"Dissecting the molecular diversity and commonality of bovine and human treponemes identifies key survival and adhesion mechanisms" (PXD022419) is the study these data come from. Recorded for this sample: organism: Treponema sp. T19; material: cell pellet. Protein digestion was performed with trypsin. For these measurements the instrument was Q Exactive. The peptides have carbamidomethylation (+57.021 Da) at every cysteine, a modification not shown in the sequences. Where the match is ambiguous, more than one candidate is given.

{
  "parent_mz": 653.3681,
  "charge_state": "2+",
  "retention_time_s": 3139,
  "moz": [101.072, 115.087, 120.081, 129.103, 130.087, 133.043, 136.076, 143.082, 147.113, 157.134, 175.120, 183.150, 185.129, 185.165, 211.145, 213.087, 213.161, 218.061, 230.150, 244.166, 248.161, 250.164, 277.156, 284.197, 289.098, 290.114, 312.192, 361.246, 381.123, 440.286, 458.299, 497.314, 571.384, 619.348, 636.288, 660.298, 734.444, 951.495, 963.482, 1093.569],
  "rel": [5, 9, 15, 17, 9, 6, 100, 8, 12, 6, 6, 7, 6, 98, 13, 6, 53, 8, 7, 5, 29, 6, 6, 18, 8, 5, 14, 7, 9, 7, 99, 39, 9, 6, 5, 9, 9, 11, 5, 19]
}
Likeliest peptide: VIAAGCYLPLTK (prob. 99%)
Precursor mass error: +4.1 ppm
Cleavages seen: 9 of 11
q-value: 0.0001
Annotation:
mz,ion
115.09,int(AA-CO)
129.10,y_1-H2O
130.09,y_1-NH3
133.04,imm C(cam)
136.08,imm Y
143.08,int(AA)
147.11,y_1
157.13,int(IA-CO)
183.15,int(LP-CO)
185.13,int(IA)
185.17,a_2
211.15,int(LP)
213.16,b_2
218.06,int(GC)
230.15,y_2-H2O
248.16,y_2
277.16,int(YL)
284.20,b_3
289.10,int(AGC)
312.19,int(PLT)
361.25,y_3
381.12,int(GCY)
440.29,y_4-H2O
458.30,y_4
571.38,y_5
734.44,y_6
951.50,y_8
1093.57,y_10